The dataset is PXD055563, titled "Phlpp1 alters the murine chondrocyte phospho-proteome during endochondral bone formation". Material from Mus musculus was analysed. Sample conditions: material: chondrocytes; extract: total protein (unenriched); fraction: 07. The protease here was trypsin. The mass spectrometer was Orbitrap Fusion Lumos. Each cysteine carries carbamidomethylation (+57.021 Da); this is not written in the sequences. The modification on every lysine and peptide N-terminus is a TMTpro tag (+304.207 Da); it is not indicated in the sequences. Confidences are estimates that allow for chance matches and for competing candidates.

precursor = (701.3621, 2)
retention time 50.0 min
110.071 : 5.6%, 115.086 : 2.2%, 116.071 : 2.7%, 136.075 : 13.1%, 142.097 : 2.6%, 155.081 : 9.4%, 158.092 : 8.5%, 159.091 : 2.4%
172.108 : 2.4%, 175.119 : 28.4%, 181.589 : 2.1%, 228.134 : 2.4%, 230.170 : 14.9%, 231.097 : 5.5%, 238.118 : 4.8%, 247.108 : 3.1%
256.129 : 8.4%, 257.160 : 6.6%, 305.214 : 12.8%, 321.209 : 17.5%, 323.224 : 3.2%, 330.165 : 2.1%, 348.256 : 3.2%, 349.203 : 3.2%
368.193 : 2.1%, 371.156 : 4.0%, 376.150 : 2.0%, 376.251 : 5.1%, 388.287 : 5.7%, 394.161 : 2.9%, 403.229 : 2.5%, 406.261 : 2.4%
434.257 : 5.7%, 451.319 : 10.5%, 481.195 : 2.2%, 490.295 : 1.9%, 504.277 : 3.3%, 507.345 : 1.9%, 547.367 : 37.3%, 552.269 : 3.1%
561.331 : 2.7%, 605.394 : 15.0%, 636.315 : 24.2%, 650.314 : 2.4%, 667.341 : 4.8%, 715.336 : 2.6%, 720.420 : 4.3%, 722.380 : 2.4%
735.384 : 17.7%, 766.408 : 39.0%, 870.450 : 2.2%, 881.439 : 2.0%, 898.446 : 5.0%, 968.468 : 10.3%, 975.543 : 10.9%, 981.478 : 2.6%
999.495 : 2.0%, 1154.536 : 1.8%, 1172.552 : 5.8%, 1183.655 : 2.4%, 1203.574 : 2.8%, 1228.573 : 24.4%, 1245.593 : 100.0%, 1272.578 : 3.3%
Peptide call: ESDVYTEVR [0.99]
PTMs: only the fixed ones | Precursor error: -0.8 ppm | Intensity explained: 37% | Protein match: Cytoskeleton-associated protein 4 (Ckap4, Q8BMK4) | Residues: 298-306
Fragment annotation:
* 766.408 = y6
* 175.119 = y1
* 636.315 = b3
* 735.384 = b4
* 136.075 = imm(Y)
* 305.214 = cleaved tag
* 968.468 = y8
* 158.092 = y1-NH3
* 257.160 = y2-NH3
* 434.257 = b1
* 898.446 = b5
* 667.341 = y5
* 504.277 = y4
* 394.161 = int. YTE
* 981.478 = b6-H2O
* 403.229 = y3
* 650.314 = y5-NH3
* 406.261 = a1
* 870.450 = a5
* 330.165 = int. TEV
* 376.150 = int. YTE-H2O
* 881.439 = y7
* 999.495 = b6